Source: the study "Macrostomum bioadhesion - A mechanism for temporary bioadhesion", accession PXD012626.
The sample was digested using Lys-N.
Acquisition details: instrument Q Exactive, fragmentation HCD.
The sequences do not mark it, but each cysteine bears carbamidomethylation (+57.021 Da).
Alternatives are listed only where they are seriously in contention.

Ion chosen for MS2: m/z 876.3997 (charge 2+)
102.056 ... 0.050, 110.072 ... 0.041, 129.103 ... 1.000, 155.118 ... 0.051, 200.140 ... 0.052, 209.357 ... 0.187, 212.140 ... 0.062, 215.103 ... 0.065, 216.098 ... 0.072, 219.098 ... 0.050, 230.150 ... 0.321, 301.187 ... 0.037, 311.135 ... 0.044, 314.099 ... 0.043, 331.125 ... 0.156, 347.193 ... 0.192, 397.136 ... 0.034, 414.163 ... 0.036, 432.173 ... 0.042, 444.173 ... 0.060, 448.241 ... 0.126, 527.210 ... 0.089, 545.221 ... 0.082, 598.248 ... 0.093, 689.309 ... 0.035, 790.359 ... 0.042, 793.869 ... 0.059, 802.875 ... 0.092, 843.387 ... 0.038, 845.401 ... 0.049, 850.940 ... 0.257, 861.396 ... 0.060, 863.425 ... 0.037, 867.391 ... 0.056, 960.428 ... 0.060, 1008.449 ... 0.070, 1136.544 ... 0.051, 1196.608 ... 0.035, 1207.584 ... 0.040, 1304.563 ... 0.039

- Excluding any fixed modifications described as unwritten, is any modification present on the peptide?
  Reportable modification: yes; acetylation on the N-terminus.

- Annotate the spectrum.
  219.098: y2 +AE | 347.193: y3 +K | 448.241: y4 +T | 1008.449: y9 | 1136.544: y10 +K | 1207.584: y11 +A | 215.103: b2 +(ac)-AT | 444.173: b4 +ND | 545.221: b5 +T | 845.401: b8 +AKT | 960.428: b9 +D | 1304.563: b12 +NTE | 802.875: b15(2+) +TKA | 311.135: b3-H2O | 527.210: b5-H2O | 598.248: b6-H2O | 793.869: b15-H2O(2+) | 867.391: p-H2O(2+) | 301.187: int. TAK | 331.125: int. TND | 432.173: int. TNDT | 102.056: imm(E)

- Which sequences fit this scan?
  1) (ac)-ATNDTAKTDNTETKAE [99%]